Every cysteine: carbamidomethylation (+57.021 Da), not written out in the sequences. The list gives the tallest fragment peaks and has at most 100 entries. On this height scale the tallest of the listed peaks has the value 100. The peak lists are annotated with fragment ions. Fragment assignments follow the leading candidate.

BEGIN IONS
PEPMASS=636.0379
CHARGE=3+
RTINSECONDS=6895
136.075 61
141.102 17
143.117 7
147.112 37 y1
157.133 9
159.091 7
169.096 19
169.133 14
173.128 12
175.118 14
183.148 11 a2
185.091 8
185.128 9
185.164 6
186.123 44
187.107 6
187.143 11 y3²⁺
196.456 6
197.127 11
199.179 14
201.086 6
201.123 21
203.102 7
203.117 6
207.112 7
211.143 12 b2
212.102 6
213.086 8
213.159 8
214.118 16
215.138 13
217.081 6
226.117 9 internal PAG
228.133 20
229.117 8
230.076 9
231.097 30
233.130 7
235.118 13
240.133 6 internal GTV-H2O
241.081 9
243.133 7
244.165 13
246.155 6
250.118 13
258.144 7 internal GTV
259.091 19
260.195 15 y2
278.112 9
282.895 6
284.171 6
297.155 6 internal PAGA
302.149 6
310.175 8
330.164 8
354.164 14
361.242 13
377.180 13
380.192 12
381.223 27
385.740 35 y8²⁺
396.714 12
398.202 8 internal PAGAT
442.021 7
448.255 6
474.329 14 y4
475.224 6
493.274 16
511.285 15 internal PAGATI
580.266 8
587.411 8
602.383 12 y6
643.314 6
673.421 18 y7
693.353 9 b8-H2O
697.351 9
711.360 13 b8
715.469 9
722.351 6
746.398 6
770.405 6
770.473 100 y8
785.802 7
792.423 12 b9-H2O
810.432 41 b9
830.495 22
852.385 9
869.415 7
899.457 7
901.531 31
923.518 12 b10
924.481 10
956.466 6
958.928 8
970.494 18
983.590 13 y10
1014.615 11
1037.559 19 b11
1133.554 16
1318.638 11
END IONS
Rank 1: IPPSSAGTVLNVPAGATILK [99%]
Mods: none
Elemental formula: C86H148N22O26
Monoisotopic mass: 1905.0935 Da
Bonds covered: 12 of 19
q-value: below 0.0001
Protein: Host cell factor 1 (hcfc1a, A0A671W569)
Position in protein: 552-571
Probable second peptide in the scan: NVNYVNAYAEFIEPHK/3 at m/z 636.65, with b2 214.118 | y2 284.171 | y3 381.223 | y7 899.457 | y8 970.494 | y9 1133.554 | y11 1318.638

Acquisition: The biological material was derived from Sparus aurata. Recorded for this sample: material: skin mucus; treatment: repeated net-handling. The enzyme used for digestion was trypsin. The mass spectrometer was Q Exactive.